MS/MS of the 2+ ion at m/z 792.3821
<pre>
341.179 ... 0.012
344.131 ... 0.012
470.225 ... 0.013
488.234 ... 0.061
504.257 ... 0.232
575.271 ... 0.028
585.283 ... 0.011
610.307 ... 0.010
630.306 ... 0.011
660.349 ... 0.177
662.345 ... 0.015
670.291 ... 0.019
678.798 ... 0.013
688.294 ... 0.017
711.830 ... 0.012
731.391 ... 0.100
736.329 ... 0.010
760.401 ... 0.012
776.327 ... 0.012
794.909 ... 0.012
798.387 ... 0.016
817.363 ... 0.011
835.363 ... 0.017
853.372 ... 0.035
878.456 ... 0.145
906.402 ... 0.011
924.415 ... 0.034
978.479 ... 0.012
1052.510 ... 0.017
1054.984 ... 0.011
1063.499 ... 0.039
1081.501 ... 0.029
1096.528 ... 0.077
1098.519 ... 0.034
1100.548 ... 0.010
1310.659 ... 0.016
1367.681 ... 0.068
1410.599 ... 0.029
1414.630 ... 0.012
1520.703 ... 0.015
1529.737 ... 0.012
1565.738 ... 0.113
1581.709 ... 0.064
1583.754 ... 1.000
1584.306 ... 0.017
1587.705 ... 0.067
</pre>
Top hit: SEGK[hydroxyisobutyryl]SMFAGVPTMR
Probability correct: 0.90
Other possibilities: none
Modified residues: hydroxyisobutyrylation on K4 | Elemental formula: C67H110N18O22S2 | Share of listed intensity explained: 75% | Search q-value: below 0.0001 | Protein's organism: Mus musculus
Peak labels: 504.257 is y4; 660.349 is y6; 731.391 is y7; 878.456 is y8; 1096.528 is y10; 1310.659 is y11; 1367.681 is y12; 488.234 is b4; 575.271 is b5; 853.372 is b7; 924.415 is b8; 470.225 is b4-H2O; 688.294 is b6-H2O; 835.363 is b7-H2O; 906.402 is b8-H2O; 1583.754 is precursor

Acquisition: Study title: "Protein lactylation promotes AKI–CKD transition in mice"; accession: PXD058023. Origin (species): Mus musculus. Recorded for this sample: material: kidney. Proteolysis: trypsin. Data acquired on timsTOF Pro. Where isotope peaks gave a fragment's charge, it was converted to its singly charged m/z.